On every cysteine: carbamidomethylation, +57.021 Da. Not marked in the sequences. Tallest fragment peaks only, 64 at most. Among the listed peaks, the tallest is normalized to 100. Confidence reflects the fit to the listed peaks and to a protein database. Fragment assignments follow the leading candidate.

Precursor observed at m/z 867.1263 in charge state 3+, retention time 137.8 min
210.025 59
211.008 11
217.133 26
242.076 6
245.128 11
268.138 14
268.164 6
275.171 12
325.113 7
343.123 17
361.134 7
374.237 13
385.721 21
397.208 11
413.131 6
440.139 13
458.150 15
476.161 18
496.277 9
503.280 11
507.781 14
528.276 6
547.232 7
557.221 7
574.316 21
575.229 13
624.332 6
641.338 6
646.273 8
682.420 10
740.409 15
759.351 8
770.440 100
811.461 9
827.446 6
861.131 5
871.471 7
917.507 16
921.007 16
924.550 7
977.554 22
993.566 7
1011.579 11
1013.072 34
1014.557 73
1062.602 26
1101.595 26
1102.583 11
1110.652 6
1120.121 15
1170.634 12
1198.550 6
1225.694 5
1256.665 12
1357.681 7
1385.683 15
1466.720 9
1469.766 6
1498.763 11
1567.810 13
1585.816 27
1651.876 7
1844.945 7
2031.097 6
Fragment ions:
275.171 y2
374.237 y3
503.280 y4
574.316 y5
770.440 y7
385.721 y7²⁺
917.507 y8
1014.557 y9
507.781 y9²⁺
1101.595 y10
871.471 y15²⁺
921.007 y16²⁺
977.554 y17²⁺
1013.072 y18²⁺
1062.602 y19²⁺
1120.121 y20²⁺
1170.634 y21²⁺
361.134 b4
476.161 b5
575.229 b6
646.273 b7
759.351 b8
1256.665 b12
1385.683 b13
1498.763 b14
1585.816 b15
242.076 b3-H2O
343.123 b4-H2O
458.150 b5-H2O
557.221 b6-H2O
1567.810 b15-H2O
547.232 a6
861.131 precursor-H2O³⁺
217.133 int PF-CO
245.128 int PF
268.164 int PVA
397.208 int PVAE
496.277 int PVAEV
528.276 int RIEE
624.332 int PVAEVQ
Interpretation: N(deam)GSTDVALVRIEELSPFPVAEVQK, probability 0.99
Modified residues: deamidation on N1
Molecular formula: C115H187N29O39
Mass error: +1.1 ppm
Bond coverage: 17 of 23

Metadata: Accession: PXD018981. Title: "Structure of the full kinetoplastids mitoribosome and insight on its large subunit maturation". Species listed for the study: Leishmania tarentolae and Trypanosoma cruzi cruzi. Enzyme: trypsin. Run on Q Exactive.